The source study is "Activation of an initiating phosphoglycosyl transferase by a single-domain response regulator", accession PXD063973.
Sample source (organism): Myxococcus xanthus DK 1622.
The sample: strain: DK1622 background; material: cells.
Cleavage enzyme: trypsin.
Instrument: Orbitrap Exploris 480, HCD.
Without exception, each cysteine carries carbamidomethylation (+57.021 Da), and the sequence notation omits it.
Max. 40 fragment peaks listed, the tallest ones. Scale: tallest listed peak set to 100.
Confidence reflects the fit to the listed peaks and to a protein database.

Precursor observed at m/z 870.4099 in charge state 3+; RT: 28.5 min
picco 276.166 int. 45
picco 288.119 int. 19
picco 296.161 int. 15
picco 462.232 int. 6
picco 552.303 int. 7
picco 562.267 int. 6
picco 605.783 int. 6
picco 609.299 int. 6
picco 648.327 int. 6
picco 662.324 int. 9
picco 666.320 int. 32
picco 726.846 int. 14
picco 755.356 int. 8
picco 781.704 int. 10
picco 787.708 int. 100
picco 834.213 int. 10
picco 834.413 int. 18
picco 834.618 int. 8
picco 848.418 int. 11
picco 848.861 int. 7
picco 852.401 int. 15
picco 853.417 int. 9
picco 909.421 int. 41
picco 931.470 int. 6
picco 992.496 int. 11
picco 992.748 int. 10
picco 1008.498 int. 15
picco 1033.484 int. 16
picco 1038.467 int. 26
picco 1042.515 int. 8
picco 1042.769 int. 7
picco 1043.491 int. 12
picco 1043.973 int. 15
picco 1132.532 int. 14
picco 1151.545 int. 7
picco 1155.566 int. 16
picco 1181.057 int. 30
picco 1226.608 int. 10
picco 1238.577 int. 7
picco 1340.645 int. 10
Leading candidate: FTPPTPAASKDEESLEGWGFADTR, 0.99
Formula: C116H169N29O40
Monoisotopic mass: 2608.2082 Da
Bond coverage: 12 of 23
Species: Myxococcus xanthus
Order taken from the database: F1-T2, P4-T5, P6-E13, A21-D22, T23-R24
Peak labels: 276.166 (y2), 296.161 (TPP internal), 462.232 (y4), 609.299 (y5), 666.320 (y6), 755.356 (y21^3), 787.708 (y22^3), 852.401 (y7), 909.421 (y8), 1033.484 (y19^2), 1038.467 (y9), 1132.532 (y21^2), 1151.545 (y10), 1181.057 (y22^2), 1238.577 (y11)
Another precursor seems to contribute: SEALNAFGNDAVYIEK [z=2] - 288.119 (b3), 552.303 (y4), 1008.498 (y9), 1155.566 (y10), 1226.608 (y11), 1340.645 (y12)